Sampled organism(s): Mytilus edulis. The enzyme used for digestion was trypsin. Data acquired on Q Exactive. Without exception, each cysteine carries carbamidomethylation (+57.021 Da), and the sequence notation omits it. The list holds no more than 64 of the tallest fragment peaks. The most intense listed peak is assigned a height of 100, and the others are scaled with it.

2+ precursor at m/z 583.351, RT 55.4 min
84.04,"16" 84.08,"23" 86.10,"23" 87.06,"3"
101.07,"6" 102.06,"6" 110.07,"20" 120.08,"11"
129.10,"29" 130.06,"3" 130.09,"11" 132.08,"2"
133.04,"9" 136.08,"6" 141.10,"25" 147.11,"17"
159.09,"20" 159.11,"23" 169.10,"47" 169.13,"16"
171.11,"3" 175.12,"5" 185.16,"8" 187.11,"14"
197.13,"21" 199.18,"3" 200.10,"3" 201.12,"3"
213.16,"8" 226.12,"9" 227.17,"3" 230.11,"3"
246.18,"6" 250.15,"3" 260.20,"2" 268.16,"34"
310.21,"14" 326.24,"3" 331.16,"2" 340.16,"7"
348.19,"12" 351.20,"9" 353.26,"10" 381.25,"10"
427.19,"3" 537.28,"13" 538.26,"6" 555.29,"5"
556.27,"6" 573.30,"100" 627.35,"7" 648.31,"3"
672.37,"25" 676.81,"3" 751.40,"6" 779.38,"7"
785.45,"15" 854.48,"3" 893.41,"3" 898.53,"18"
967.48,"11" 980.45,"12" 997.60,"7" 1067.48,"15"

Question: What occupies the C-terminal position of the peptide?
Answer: Residue: lysine (K).

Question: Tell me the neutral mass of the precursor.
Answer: 1164.687 Da = 2 × (m/z − 1.00728).

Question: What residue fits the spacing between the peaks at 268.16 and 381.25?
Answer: Gap of 113.09 observed, consistent with residue mass 113.08 for leucine or isoleucine (L/I).

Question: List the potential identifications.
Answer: APVIIVPQNSK (prob. 0.99)

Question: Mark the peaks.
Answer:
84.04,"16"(Q-NH3 immonium) 84.08,"23"(K-NH3 immonium) 86.10,"23"(L/I immonium) 87.06,"3"(N immonium)
101.07,"6"(Q immonium) 102.06,"6"(unknown) 110.07,"20"(unknown) 120.08,"11"(unknown)
129.10,"29"(y1-H2O) 130.06,"3"(unknown) 130.09,"11"(y1-NH3) 132.08,"2"(unknown)
133.04,"9"(unknown) 136.08,"6"(unknown) 141.10,"25"(a2) 147.11,"17"(y1)
159.09,"20"(unknown) 159.11,"23"(unknown) 169.10,"47"(b2) 169.13,"16"(PV-CO internal)
171.11,"3"(unknown) 175.12,"5"(unknown) 185.16,"8"(VI-CO internal) 187.11,"14"(unknown)
197.13,"21"(PV internal) 199.18,"3"(II-CO internal) 200.10,"3"(unknown) 201.12,"3"(unknown)
213.16,"8"(VI internal) 226.12,"9"(PQ internal) 227.17,"3"(II internal) 230.11,"3"(unknown)
246.18,"6"(unknown) 250.15,"3"(b3-H2O) 260.20,"2"(unknown) 268.16,"34"(b3)
310.21,"14"(PVI internal) 326.24,"3"(VII internal) 331.16,"2"(y3-NH3) 340.16,"7"(PQN internal)
348.19,"12"(y3) 351.20,"9"(unknown) 353.26,"10"(a4) 381.25,"10"(b4)
427.19,"3"(PQNS internal) 537.28,"13"(unknown) 538.26,"6"(unknown) 555.29,"5"(y5-H2O)
556.27,"6"(y5-NH3) 573.30,"100"(y5) 627.35,"7"(unknown) 648.31,"3"(unknown)
672.37,"25"(y6) 676.81,"3"(unknown) 751.40,"6"(unknown) 779.38,"7"(unknown)
785.45,"15"(y7) 854.48,"3"(unknown) 893.41,"3"(unknown) 898.53,"18"(y8)
967.48,"11"(unknown) 980.45,"12"(unknown) 997.60,"7"(y9) 1067.48,"15"(unknown)

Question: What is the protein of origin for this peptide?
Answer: VPS13A_C (MEDL_35130, A0A8S3SSJ1), residues 579 to 589.